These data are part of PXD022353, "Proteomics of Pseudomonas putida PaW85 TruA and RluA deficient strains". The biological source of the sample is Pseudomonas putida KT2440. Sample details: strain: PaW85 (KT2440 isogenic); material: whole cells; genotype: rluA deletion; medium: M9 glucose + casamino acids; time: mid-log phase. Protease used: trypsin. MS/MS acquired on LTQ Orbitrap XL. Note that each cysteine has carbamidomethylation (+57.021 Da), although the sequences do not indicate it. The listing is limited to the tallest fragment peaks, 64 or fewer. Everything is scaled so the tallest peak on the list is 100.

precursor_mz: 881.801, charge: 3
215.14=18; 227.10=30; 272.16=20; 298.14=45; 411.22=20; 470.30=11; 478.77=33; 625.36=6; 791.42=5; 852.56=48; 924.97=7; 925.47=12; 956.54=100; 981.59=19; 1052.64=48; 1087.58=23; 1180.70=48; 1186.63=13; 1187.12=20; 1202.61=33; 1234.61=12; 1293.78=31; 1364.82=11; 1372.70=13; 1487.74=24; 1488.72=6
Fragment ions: 956.54 = y9 | 478.77 = y9++ | 1087.58 = y10 | 1202.61 = y11 | 1372.70 = y13 | 1487.74 = y14 | 924.97 = y17++ | 1186.63 = y22++ | 272.16 = b3 | 215.14 = IT internal | 227.10 = PE internal | 298.14 = PEA internal | 411.22 = PEAL internal | 625.36 = PEALLT internal | 925.47 = y17++ iso1
Top candidate: GITPEALLTFIDGLDMPAEAKAELK 90%
Modifications: none
Calculated monoisotopic mass: 2642.3877 Da
Explained intensity: 61%
Bonds covered: 7 of 24
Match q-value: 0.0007
Source protein: Adenylosuccinate lyase (purB, Q88FR7)
Location: 414-438
Neutral mass: 2642.381 Da
Order not shown by the fragments: G1-T3, P4-L8, T9-I11, G13-L14, P17-K25